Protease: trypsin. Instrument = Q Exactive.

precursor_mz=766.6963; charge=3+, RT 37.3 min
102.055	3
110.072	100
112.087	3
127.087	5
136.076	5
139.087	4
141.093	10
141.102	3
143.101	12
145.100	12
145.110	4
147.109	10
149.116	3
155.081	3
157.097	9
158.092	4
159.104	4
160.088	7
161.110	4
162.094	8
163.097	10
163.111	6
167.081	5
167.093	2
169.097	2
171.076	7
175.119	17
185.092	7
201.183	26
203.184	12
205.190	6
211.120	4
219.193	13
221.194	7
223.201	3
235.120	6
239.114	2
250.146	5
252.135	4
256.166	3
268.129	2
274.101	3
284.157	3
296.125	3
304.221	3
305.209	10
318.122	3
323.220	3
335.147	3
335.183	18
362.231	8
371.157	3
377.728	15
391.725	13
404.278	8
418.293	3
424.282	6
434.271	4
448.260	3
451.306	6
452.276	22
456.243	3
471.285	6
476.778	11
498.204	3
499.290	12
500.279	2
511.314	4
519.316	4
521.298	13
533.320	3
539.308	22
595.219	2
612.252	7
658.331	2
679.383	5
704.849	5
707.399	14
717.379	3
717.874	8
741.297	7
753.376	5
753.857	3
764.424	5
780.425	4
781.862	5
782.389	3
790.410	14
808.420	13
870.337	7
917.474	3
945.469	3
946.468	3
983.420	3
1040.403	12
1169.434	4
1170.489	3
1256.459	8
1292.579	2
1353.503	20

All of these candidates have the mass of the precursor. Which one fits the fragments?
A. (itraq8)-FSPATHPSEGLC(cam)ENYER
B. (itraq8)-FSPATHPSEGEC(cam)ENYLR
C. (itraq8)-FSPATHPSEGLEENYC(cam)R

Best fit: C
Matched b and y ions per candidate: 7 for A, 6 for B and 12 for C.

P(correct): 99%
Peaks accounted for: 102.055 is imm(E), 110.072 is imm(H), 112.087 is imm(R-17), 136.076 is imm(Y), 158.092 is y1-17, 175.119 is y1, 274.101 is internal SEG, 305.209 is cleaved tag, 318.122 is y2-17, 335.147 is y2, 371.157 is y5^2, 424.282 is a1, 452.276 is b1, 498.204 is y3, 511.314 is a2, 521.298 is b2-18, 539.308 is b2, 595.219 is y4-17, 612.252 is y4, 658.331 is b10^2, 707.399 is b4, 741.297 is y5, 870.337 is y6, 983.420 is y7